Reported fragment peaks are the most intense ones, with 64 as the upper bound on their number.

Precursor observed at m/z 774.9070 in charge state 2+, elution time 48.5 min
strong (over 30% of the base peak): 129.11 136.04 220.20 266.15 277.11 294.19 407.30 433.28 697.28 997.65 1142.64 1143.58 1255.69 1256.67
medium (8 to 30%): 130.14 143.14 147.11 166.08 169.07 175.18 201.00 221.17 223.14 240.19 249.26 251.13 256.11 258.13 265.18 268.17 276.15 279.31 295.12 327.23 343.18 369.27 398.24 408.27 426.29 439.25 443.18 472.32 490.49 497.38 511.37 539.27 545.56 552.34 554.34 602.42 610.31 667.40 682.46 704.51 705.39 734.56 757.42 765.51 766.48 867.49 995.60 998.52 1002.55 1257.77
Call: (+57.02)-VHIFQTVDLYEK
Reliability: 65%
Not ruled out: VH(+57.02)IFQTVDLYEK, probability 20%
The site of the modification is ambiguous.
Measured neutral mass: 1547.799 Da
Assigned peaks (best match):
147.11	y1
439.25	y3
552.34	y4
667.40	y5
867.49	y7
995.60	y8
1142.64	y9
1255.69	y10
697.28	y11(2+)
294.19	b2
407.30	b3
554.34	b4
682.46	b5
997.65	b8
258.13	y2-18
765.51	b6-18
129.11	a1
266.15	a2
276.15	y2 or b2-18
136.04	imm(Y)
408.27	b3 iso1
998.52	b8 iso1
1143.58	y9 iso1
1256.67	y10 iso1

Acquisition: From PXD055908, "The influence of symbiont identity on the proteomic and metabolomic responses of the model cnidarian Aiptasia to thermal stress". The sample is from Exaiptasia diaphana. The sample: material: host tissue fraction (symbionts removed). Proteolysis: trypsin. MS2 spectra: HCD, acquired on Orbitrap Fusion Lumos. Fragment masses are of low resolution, good to about 0.5 m/z.